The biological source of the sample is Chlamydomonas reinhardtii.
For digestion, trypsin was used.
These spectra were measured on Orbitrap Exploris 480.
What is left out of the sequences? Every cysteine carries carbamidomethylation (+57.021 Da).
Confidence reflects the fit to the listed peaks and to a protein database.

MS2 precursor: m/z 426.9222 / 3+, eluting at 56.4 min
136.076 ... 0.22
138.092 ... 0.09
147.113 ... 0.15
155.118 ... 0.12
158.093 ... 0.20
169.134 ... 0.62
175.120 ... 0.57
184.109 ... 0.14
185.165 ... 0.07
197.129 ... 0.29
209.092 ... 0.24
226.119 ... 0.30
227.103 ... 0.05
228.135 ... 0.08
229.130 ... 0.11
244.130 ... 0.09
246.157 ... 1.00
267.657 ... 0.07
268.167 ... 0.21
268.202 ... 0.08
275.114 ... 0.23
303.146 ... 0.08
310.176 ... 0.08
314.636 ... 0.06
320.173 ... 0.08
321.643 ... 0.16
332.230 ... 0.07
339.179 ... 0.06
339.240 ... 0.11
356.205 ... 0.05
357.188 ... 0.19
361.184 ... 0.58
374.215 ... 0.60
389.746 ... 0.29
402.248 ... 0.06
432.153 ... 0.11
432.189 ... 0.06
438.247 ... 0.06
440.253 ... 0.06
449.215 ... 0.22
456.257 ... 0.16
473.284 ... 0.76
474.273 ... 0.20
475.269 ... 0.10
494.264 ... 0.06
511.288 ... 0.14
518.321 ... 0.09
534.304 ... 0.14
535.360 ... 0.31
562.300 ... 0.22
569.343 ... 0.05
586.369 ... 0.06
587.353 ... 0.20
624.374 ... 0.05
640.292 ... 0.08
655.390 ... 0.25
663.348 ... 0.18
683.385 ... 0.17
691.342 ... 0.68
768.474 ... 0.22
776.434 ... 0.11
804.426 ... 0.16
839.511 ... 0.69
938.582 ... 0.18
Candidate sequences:
* DKPVALS(-h2o)IVQAR (0.90)
PTMs: dehydration on S7; Molecular formula: C57H99N17O16; Share of listed intensity explained: 54%; Bonds covered: 10 of 11; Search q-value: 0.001; Source protein: Photosystem I P700 chlorophyll a apoprotein A2 (psaB, P09144); Organism: Chlamydomonas reinhardtii; Residues the ladder does not order: D1-K2
Fragment assignments:
136.076 ... 0.22 [?]
138.092 ... 0.09 [?]
147.113 ... 0.15 [?]
155.118 ... 0.12 [?]
158.093 ... 0.20 [y1-17]
169.134 ... 0.62 [int(PV-28)]
175.120 ... 0.57 [y1]
184.109 ... 0.14 [?]
185.165 ... 0.07 [?]
197.129 ... 0.29 [int(PV)]
209.092 ... 0.24 [?]
226.119 ... 0.30 [b2-18]
227.103 ... 0.05 [b2-17]
228.135 ... 0.08 [int(VQ)]
229.130 ... 0.11 [y2-17]
244.130 ... 0.09 [b2]
246.157 ... 1.00 [y2]
267.657 ... 0.07 [?]
268.167 ... 0.21 [int(PVA)]
268.202 ... 0.08 [?]
275.114 ... 0.23 [?]
303.146 ... 0.08 [?]
310.176 ... 0.08 [?]
314.636 ... 0.06 [?]
320.173 ... 0.08 [?]
321.643 ... 0.16 [?]
332.230 ... 0.07 [?]
339.179 ... 0.06 [?]
339.240 ... 0.11 [?]
356.205 ... 0.05 [y3-18]
357.188 ... 0.19 [y3-17]
361.184 ... 0.58 [?]
374.215 ... 0.60 [y3]
389.746 ... 0.29 [?]
402.248 ... 0.06 [?]
432.153 ... 0.11 [?]
432.189 ... 0.06 [?]
438.247 ... 0.06 [?]
440.253 ... 0.06 [b4]
449.215 ... 0.22 [?]
456.257 ... 0.16 [y4-17]
473.284 ... 0.76 [y4]
474.273 ... 0.20 [?]
475.269 ... 0.10 [?]
494.264 ... 0.06 [b5-17]
511.288 ... 0.14 [b5]
518.321 ... 0.09 [y10^2]
534.304 ... 0.14 [?]
535.360 ... 0.31 [?]
562.300 ... 0.22 [?]
569.343 ... 0.05 [y5-17]
586.369 ... 0.06 [y5]
587.353 ... 0.20 [?]
624.374 ... 0.05 [b6]
640.292 ... 0.08 [?]
655.390 ... 0.25 [y6]
663.348 ... 0.18 [?]
683.385 ... 0.17 [?]
691.342 ... 0.68 [?]
768.474 ... 0.22 [y7]
776.434 ... 0.11 [?]
804.426 ... 0.16 [?]
839.511 ... 0.69 [y8]
938.582 ... 0.18 [y9]